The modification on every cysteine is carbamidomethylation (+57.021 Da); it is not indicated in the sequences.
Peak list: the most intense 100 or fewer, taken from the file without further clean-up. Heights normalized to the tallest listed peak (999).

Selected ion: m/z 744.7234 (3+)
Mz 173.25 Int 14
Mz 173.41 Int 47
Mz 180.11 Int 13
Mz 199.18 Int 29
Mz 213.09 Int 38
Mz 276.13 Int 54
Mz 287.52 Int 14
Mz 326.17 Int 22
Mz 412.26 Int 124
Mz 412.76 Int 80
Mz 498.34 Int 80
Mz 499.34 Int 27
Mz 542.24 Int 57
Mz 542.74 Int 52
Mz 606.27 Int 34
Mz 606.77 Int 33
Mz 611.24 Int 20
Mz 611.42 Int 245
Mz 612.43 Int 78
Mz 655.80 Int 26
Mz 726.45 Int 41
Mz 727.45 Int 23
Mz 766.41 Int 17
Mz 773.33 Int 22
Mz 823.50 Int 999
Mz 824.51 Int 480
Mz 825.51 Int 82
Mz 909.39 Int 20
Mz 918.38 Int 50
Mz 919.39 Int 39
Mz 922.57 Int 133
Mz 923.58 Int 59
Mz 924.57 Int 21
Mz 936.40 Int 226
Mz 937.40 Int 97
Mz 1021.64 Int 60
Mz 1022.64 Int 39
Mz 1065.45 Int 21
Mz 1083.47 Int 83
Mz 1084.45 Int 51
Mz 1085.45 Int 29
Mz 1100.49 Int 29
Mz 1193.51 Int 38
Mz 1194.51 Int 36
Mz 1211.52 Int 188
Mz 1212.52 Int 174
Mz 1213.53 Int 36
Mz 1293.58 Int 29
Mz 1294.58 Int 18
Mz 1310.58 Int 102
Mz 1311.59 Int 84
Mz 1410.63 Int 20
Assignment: LLGDDSN(+0.98)GYFQVVPDLPILR - 75%
Precursor neutral mass: 2231.148 Da
Peak assignments: 199.18 -> a2, 213.09 -> internal PD, 276.13 -> internal FQ, 326.17 -> internal PDL, 412.26 -> y7²⁺, 412.76 -> y7²⁺ M+1, 498.34 -> y4, 611.42 -> y5, 612.43 -> y5 M+1, 726.45 -> y6, 727.45 -> y6 M+1, 773.33 -> b8, 823.50 -> y7, 824.51 -> y7 M+1, 825.51 -> y7 M+2, 918.38 -> b9-H2O, 919.39 -> b9-H2O M+1, 922.57 -> y8, 923.58 -> y8 M+1, 936.40 -> b9, 937.40 -> b9 M+1, 1021.64 -> y9, 1022.64 -> y9 M+1, 1065.45 -> b10-H2O, 1083.47 -> b10, 1193.51 -> b11-H2O, 1194.51 -> b11-H2O M+1, 1211.52 -> b11, 1212.52 -> b11 M+1, 1213.53 -> b11 M+2, 1310.58 -> b12, 1311.59 -> b12 M+1

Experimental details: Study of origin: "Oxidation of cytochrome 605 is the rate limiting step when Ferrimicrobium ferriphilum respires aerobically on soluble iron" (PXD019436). The sample was taken from Ferrimicrobium acidiphilum DSM 19497. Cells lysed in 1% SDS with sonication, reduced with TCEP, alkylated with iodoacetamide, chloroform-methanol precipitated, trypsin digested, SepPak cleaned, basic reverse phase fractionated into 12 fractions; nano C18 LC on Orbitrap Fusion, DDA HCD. Conditions of this sample: strain: DSM 19497; material: cells. Digestion enzyme: trypsin. Instrument = Orbitrap Fusion; fragmentation = HCD.